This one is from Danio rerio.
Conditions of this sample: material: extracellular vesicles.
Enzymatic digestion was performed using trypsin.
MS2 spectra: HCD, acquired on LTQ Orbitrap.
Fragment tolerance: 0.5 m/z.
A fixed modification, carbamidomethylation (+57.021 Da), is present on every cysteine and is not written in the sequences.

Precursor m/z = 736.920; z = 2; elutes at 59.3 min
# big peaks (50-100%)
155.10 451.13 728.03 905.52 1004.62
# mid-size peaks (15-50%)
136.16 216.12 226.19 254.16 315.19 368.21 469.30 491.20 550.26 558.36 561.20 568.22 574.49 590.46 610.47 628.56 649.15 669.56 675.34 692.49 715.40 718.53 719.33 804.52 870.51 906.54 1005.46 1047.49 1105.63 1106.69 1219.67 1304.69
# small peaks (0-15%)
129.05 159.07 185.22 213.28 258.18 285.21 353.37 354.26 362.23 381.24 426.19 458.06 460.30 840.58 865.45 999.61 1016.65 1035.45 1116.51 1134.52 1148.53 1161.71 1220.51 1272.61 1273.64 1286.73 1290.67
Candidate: [+26.0157]-AGVNTVTTLVESKK
P(correct): 85%
Other possibilities: none found
Share of listed intensity explained: 53%; Protein match: 60S ribosomal protein L7a (rpl7a, Q6PBZ1); Protein positions: 138-151; Order not fixed by the main ion series: A1-G2, T8-L9, S12-K14
Annotated peaks:
  155.10 b2
  226.19 a3
  254.16 b3
  258.18 y2-NH3
  362.23 y3
  368.21 b4
  469.30 b5
  491.20 y4
  550.26 b6-H2O
  568.22 b6
  590.46 y5
  610.47 y11(2+)
  728.03 precursor-H2O(2+)
  804.52 y7
  865.45 b9-H2O
  905.52 y8
  906.54 y8 isotope
  1004.62 y9
  1005.46 y9 isotope
  1105.63 y10
  1106.69 y10 isotope
  1219.67 y11
  1220.51 y11 isotope